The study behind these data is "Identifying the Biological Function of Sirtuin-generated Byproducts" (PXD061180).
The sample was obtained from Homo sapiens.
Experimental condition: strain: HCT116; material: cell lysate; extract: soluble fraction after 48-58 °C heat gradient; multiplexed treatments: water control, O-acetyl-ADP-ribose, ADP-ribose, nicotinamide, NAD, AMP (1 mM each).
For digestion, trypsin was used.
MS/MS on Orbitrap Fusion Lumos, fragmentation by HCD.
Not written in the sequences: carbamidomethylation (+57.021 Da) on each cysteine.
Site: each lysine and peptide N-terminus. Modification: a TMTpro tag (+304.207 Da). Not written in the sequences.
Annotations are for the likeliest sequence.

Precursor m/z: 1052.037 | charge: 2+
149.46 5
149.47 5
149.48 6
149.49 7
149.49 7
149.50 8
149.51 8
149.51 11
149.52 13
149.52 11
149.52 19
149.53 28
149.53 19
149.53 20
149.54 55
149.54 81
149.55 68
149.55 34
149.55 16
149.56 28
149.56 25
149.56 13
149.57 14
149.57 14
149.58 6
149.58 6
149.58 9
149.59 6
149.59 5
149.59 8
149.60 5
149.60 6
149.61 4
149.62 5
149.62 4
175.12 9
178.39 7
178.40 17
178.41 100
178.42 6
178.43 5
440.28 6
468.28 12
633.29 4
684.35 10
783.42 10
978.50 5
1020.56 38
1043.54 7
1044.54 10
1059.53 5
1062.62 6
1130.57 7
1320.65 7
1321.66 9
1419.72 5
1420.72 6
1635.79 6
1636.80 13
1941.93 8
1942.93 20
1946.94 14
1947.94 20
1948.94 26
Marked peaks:
ion	m/z
y1+	175.12
a1+	440.28
b1+	468.28
y5+	633.29
b3+	684.35
b4+	783.42
y9+	1044.54
b6+	1059.53
b7+	1130.57
y11+	1320.65
y11+ 13C	1321.66
y12+	1419.72
y12+ 13C	1420.72
y14+	1635.79
What it could be:
* YSEVFEAINITNNER (0.90)
PTMs: only the fixed ones
Calculated mass: 2102.0605 Da
Explained intensity: 11%
From protein: Casein kinase II subunit alpha' (CSNK2A2, P19784)
Residues: 51-65
Species: Homo sapiens
Neutral mass: 2102.059 Da
Order not shown by the fragments: S2-E3, F5-E6, I8-I10, T11-E14